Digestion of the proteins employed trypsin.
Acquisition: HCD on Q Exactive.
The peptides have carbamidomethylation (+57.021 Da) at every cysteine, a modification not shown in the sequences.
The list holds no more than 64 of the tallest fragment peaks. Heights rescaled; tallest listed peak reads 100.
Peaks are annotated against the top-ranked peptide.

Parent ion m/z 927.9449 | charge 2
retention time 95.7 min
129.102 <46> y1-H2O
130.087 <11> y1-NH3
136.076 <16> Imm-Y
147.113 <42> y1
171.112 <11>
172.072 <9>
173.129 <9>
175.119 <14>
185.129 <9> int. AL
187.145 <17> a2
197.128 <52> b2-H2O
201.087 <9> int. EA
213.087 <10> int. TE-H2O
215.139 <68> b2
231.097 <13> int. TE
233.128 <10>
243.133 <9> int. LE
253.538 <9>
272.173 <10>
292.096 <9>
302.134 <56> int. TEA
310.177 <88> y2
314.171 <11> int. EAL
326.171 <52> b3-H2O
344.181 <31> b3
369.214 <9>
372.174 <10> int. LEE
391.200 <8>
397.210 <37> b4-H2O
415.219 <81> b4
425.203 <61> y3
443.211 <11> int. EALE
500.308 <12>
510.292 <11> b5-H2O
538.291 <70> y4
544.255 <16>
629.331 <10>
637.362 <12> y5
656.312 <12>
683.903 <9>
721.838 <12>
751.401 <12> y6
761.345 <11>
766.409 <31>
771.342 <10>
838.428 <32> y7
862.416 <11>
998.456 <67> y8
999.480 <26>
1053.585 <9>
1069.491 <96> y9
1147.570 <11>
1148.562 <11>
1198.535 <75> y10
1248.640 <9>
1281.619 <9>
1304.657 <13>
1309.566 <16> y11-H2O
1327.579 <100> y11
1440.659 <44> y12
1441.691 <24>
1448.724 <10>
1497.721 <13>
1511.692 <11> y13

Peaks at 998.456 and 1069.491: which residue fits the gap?
Subtraction gives 71.035, which matches the residue mass of alanine (A) (71.037).

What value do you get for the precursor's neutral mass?
1853.875 Da [(m/z − 1.00728) × 2].

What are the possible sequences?
* LTEALEEACSNVLDYK (firm)

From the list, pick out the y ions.
y1, y2, y3, y4, y5, y6, y7, y8, y9, y10, y11, y12 and y13.

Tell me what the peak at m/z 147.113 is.
m/z 147.113 is identified as y1, representing the last residue (K), charge 1+.